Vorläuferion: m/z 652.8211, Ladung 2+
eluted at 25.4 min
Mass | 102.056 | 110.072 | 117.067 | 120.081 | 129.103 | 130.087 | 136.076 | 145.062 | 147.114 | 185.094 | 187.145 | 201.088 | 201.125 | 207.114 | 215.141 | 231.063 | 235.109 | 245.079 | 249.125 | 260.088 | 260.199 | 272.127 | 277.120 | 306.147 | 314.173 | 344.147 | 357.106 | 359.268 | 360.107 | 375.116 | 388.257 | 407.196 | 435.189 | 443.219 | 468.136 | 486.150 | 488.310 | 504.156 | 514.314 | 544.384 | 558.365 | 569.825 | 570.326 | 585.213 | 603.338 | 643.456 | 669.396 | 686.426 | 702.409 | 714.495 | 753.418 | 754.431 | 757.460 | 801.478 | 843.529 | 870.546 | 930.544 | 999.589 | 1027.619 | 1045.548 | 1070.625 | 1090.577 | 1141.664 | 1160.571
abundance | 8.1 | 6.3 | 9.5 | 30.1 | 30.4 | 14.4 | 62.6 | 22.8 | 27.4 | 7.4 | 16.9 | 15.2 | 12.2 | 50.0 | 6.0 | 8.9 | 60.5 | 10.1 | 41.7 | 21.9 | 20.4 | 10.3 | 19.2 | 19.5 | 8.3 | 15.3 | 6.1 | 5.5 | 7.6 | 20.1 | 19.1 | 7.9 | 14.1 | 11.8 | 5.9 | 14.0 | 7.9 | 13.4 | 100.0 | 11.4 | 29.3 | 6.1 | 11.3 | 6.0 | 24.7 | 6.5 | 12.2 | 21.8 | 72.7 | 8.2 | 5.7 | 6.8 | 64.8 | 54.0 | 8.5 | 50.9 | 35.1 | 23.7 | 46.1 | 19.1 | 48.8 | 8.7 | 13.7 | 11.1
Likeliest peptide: SGDDEVVDEVLK - 0.99
PTMs: none
Formula: C54H89N13O24
Mass error: +10.2 ppm
Matched intensity: 32%
Bond coverage: 10 of 11
Source protein: Metal-sensitive transcriptional repressor (DEACI_1057, A0A8S0WM96)
Protein positions: 92-103
Annotation:
102.056	imm(E)
117.067	a2
129.103	y1-H2O
130.087	y1-NH3
145.062	b2
147.114	y1
260.088	b3
260.199	y2
314.173	int(VVD)
344.147	int(DEV)
357.106	b4-H2O
359.268	y3
360.107	int(DDE)
375.116	b4
443.219	int(DEVV)
486.150	b5-H2O
488.310	y4
504.156	b5
585.213	b6-H2O
603.338	y5
702.409	y6
801.478	y7
1045.548	y9
1160.571	y10
Further peaks fit a co-eluting peptide: YAAELAQGIGAIK (2+), giving b2 235.109, b3 306.147, y4 388.257, b4 435.189, y6 558.365, y7 686.426, y8 757.460, y9 870.546, y10 999.589, y11 1070.625, y12 1141.664

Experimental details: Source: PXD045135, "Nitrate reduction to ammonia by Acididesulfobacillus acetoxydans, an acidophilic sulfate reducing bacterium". Sample species: Acididesulfobacillus acetoxydans. Digestion protease: trypsin. How were the spectra acquired? On Orbitrap Exploris 480, using HCD.